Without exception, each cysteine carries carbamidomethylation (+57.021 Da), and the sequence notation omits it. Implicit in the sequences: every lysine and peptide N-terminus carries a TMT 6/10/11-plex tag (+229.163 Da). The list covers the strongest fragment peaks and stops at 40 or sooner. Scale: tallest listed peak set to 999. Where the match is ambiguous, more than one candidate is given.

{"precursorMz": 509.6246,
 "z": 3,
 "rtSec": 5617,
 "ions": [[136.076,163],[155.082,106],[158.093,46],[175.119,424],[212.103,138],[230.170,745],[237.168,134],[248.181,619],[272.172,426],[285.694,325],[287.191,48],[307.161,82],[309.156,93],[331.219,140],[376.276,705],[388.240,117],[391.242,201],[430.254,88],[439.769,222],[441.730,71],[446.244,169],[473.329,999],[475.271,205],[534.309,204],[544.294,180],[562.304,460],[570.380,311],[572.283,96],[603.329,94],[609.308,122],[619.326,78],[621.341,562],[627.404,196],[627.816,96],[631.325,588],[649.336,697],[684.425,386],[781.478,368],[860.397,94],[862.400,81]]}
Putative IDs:
  TGSSSPPGGPPK - 0.99
Chemical formula: C61[13C]8H113N15[15N]2O21
Monoisotopic mass: 1525.8506 Da
Mass error: +0.9 ppm
Share of listed intensity explained: 74%
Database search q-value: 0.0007
From protein: Paxillin (PXN, P49023)
Position in protein: 318-329
Species: Homo sapiens
Precursor neutral mass: 1525.852 Da
Fragment ions:
ion	m/z
PG internal	155.082
PGG internal	212.103
cleaved tag	230.170
y2++	237.168
y3++	285.694
PPGG internal	309.156
b1+	331.219
y1+	376.276
b2+	388.240
y6++	391.242
y7++	439.769
y2+	473.329
b3+	475.271
a4+	534.309
b4-H2O+	544.294
b4+	562.304
y3+	570.380
a5+	621.341
y4+	627.404
b5-H2O+	631.325
b5+	649.336
y5+	684.425
y6+	781.478

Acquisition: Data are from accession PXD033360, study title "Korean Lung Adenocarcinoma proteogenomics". The sample comes from Homo sapiens. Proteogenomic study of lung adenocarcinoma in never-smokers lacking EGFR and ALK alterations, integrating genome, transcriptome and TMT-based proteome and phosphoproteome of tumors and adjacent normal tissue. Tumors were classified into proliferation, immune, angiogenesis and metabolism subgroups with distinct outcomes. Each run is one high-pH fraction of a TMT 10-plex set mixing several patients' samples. The sample: material: lung tissue; clinical group: never-smoker lung adenocarcinoma without EGFR or ALK alteration; extract: tryptic peptides, high-pH reversed-phase fraction, global proteome; fraction: 17. Enzymatic digestion was performed using trypsin. Tandem mass spectra were obtained on Q Exactive by means of HCD fragmentation.